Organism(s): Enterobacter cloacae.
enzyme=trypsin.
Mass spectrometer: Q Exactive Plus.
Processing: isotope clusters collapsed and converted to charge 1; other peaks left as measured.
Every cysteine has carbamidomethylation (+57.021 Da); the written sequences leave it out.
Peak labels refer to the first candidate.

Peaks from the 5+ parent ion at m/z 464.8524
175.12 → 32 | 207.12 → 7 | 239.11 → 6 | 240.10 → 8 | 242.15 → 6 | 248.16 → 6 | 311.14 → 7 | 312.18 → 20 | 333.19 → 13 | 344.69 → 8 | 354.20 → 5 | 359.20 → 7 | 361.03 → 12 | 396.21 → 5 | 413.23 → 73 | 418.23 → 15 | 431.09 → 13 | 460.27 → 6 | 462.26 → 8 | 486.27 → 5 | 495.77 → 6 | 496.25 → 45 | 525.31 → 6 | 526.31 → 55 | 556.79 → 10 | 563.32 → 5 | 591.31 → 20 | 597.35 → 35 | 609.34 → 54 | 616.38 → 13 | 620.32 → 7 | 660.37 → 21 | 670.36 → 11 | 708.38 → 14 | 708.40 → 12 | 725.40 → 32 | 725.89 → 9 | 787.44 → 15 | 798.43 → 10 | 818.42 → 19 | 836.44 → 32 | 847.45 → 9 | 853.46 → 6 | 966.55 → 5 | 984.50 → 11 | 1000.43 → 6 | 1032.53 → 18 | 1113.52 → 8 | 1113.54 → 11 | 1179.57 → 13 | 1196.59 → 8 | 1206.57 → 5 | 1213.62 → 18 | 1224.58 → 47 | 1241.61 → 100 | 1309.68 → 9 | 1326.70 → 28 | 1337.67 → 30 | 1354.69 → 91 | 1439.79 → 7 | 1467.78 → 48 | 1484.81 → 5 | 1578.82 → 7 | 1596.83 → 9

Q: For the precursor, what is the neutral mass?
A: From (m/z − 1.00728) × 5 we get 2319.226 Da.

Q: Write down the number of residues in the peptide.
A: 19 amino acid residues.

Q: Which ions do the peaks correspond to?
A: y1 = 175.12, y2 = 312.18, y3 = 413.23, y3++ = 207.12, y4 = 526.31, y5 = 597.35, y6 = 725.40, y7 = 853.46, y8 = 966.55, b5 = 563.32, b7 = 847.45, b8 = 984.50, b9++ = 556.79, b10 = 1241.61, b11 = 1354.69, b12 = 1467.78, b13++ = 798.43, b17+++ = 670.36, y6-NH3 = 708.38, y6-H2O++ = 354.20, y7-NH3 = 836.44, y7-H2O++ = 418.23, b10-NH3 = 1224.58, b11-NH3 = 1337.67, b12-NH3++ = 725.89, b13-NH3 = 1578.82, a10 = 1213.62, a11 = 1326.70, a12 = 1439.79, internal TH = 239.11, internal LQ = 242.15

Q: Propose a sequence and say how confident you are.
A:
- KLGYTFHHQELLQQALTHR - 0.99